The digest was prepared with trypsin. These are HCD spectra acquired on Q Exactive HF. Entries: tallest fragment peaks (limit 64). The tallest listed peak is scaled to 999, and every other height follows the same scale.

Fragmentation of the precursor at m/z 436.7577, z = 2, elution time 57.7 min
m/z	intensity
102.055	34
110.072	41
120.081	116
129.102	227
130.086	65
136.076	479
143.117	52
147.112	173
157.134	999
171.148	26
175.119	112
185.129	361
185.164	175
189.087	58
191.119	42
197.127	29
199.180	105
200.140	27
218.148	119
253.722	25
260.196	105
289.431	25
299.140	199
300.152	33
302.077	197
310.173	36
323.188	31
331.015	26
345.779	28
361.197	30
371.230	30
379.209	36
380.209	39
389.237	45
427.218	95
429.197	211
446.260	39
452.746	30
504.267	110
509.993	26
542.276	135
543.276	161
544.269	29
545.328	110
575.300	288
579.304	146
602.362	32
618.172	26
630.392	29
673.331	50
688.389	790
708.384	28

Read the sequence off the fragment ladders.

The precursor m/z of 436.7577 at charge 2+ translates to a neutral mass of 871.501 Da.

Take water plus a proton (19.018) as the start and read the y series from the C-terminus:
y1 147.112: +128.094 = K
y2 260.196: +113.084 = L/I
y3 389.237: +129.041 = E
y4 504.267: +115.030 = D
y5 575.300: +71.033 = A
y6 688.389: +113.089 = L/I
Going from the last y ion to the whole peptide (MH+): 184.12 = a mass that would fit A + L/I

What the steps support is [184.12 Da]LADELK; they leave the rest open. L = Leu or Ile.

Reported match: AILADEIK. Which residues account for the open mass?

184.12 Da is AI, whose residues add up to 184.121.
Total: 871.501 Da calculated, 871.501 Da from the precursor.

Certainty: confident
Fragment annotation: 102.055 [imm E], 129.102 [y1-H2O], 130.086 [y1-NH3], 147.112 [y1], 157.134 [a2], 185.129 [b2], 260.196 [y2], 371.230 [y3-H2O], 389.237 [y3], 429.197 [int. LADE], 504.267 [y4], 575.300 [y5], 688.389 [y6], 708.384 [b7-H2O]